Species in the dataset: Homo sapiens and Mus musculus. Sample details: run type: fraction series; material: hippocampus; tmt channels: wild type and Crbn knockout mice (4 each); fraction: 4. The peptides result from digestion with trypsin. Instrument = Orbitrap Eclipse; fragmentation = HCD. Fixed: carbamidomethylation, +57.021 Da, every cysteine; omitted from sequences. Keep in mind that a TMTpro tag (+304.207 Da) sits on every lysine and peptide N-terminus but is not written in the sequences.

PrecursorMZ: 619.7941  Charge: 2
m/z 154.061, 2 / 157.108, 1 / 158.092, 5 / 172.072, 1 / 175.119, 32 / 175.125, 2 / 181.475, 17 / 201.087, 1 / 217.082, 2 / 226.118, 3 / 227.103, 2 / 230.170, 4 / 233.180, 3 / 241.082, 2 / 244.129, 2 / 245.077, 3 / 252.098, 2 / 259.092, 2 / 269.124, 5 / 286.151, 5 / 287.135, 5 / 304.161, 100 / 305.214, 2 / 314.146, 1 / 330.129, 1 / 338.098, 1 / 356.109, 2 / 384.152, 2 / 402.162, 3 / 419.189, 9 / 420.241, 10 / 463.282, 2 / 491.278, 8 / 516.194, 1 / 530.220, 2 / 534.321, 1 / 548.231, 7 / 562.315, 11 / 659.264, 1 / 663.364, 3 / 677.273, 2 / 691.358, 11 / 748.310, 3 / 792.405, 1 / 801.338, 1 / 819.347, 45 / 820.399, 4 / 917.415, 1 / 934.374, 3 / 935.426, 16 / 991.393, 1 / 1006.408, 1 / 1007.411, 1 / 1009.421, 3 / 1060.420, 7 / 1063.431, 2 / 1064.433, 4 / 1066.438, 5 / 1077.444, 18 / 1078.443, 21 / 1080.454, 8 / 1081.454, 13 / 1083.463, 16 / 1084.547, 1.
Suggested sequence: DAAEEDER
Estimated confidence: 99%
Modified residues: only the fixed ones | Chemical formula: C43[13C]7H80N12[15N]2O22 | Calculated mass: 1237.5747 Da | Precursor mass error: -0.9 ppm | Intensity explained: 66% | Backbone bonds with an ion: 7 of 7 | Protein match: Protein bassoon (Bsn, O88737) | Organism: Mus musculus | Residues whose order the peaks leave open: none
Ions assigned:
m/z 154.061, 2 (?) / 157.108, 1 (y1-H2O) / 158.092, 5 (y1-NH3) / 172.072, 1 (?) / 175.119, 32 (y1) / 175.125, 2 (?) / 181.475, 17 (?) / 201.087, 1 (int. AE) / 217.082, 2 (int. ED-CO) / 226.118, 3 (?) / 227.103, 2 (?) / 230.170, 4 (?) / 233.180, 3 (?) / 241.082, 2 (int. EE-H2O) / 244.129, 2 (?) / 245.077, 3 (int. ED) / 252.098, 2 (?) / 259.092, 2 (int. EE) / 269.124, 5 (?) / 286.151, 5 (y2-H2O) / 287.135, 5 (y2-NH3) / 304.161, 100 (y2) / 305.214, 2 (tag ion) / 314.146, 1 (?) / 330.129, 1 (int. AEE) / 338.098, 1 (?) / 356.109, 2 (?) / 384.152, 2 (?) / 402.162, 3 (y3-NH3) / 419.189, 9 (y3) / 420.241, 10 (b1) / 463.282, 2 (a2) / 491.278, 8 (b2) / 516.194, 1 (?) / 530.220, 2 (y4-H2O) / 534.321, 1 (a3) / 548.231, 7 (y4) / 562.315, 11 (b3) / 659.264, 1 (y5-H2O) / 663.364, 3 (a4) / 677.273, 2 (y5) / 691.358, 11 (b4) / 748.310, 3 (y6) / 792.405, 1 (a5) / 801.338, 1 (y7-H2O) / 819.347, 45 (y7) / 820.399, 4 (b5) / 917.415, 1 (b6-H2O) / 934.374, 3 (?) / 935.426, 16 (b6) / 991.393, 1 (?) / 1006.408, 1 (?) / 1007.411, 1 (?) / 1009.421, 3 (?) / 1060.420, 7 (?) / 1063.431, 2 (?) / 1064.433, 4 (?) / 1066.438, 5 (?) / 1077.444, 18 (?) / 1078.443, 21 (?) / 1080.454, 8 (?) / 1081.454, 13 (?) / 1083.463, 16 (?) / 1084.547, 1 (?).